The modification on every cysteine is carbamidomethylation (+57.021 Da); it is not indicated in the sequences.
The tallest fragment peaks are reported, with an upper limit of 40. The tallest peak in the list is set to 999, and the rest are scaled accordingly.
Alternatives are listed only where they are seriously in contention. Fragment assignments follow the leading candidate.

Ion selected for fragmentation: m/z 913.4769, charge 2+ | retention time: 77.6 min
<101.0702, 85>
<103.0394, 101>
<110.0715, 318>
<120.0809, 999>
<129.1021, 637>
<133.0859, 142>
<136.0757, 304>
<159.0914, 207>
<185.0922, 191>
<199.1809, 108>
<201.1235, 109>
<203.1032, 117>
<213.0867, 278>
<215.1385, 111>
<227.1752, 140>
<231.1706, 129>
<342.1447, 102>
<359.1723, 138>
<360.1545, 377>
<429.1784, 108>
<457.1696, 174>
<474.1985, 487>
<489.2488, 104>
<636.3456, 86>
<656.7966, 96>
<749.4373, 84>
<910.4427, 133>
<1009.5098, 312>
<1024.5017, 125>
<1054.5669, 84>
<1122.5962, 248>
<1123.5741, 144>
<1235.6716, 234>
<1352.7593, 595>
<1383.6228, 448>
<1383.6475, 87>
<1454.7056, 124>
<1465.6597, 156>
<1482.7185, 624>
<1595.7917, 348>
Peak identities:
ion	m/z
Imm-H	110.0715
Imm-F	120.0809
a2	185.0922
internal-LL-28	199.1809
b2	213.0867
internal-LT	215.1385
internal-LL	227.1752
y2	231.1706
b3-18	342.1447
internal-PFN	359.1723
b3	360.1545
b4-17	457.1696
b4	474.1985
b11^2	656.7966
y12	1352.7593
b12	1383.6228
a13	1454.7056
b13-17	1465.6597
b13	1482.7185
b14	1595.7917
Putative IDs:
#1 DPFNPFELTNHAVLLV 0.90
Elemental formula: C86H128N20O24
Precursor error: -1.0 ppm
Share of listed intensity explained: 63%
Cleavages seen: 7 of 15
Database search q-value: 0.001
Measured neutral mass: 1824.939 Da

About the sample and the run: The sample was obtained from Homo sapiens. The sample: material: jejunum biopsy tissue; extract: peptides, guanidine HCl homogenate, acetonitrile precipitation, HLB solid phase extraction, reduced and alkylated. Peptides analyzed as is, no protease digest. The spectra were recorded on Q Exactive.